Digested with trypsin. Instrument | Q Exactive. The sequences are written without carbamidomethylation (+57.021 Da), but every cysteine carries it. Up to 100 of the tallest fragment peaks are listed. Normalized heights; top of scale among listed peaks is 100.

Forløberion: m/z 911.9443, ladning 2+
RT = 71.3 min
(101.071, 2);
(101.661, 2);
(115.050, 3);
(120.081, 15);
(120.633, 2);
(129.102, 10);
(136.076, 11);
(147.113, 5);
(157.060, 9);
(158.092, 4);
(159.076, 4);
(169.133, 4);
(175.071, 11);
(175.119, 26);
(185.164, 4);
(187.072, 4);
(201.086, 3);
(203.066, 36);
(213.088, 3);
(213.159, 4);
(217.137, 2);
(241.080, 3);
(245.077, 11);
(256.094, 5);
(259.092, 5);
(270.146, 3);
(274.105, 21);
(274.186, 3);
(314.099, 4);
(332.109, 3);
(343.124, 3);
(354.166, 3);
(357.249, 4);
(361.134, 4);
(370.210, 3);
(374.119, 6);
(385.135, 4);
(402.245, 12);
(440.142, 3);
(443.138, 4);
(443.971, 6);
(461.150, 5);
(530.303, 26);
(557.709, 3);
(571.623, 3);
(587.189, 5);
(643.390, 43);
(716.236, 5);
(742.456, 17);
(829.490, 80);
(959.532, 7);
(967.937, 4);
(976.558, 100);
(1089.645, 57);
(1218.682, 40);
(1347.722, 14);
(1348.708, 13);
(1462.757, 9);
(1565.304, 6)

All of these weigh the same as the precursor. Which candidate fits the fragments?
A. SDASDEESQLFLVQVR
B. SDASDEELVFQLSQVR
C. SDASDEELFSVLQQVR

SDASDEELFSVLQQVR, choice C. Counting the matched b and y ions gives 10 for A, 11 for B and 15 for C.

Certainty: 99%
Peak identities: y8 976.558; y7 829.490; y9 1089.645; y5 643.390; y10 1218.682; b2 203.066; y4 530.303; y1 175.119; b3 274.105; y6 742.456; Imm-F 120.081; y11 1347.722; y3 402.245; a2 175.071; internal DE 245.077; y12 1462.757; y8-NH3 959.532; internal DEE 374.119; b6-H2O 587.189; internal SDEE 461.150; b3-H2O 256.094; b7-H2O 716.236; internal EE 259.092; internal AS 159.076; internal VL 213.159; internal SDE-H2O 314.099; b4 361.134; internal DA 187.072; internal VL-CO 185.164; y1-NH3 158.092; y2 274.186; internal LQQ 370.210; internal EE-H2O 241.080; internal SDE 332.109; b4-H2O 343.124; Imm-Q 101.071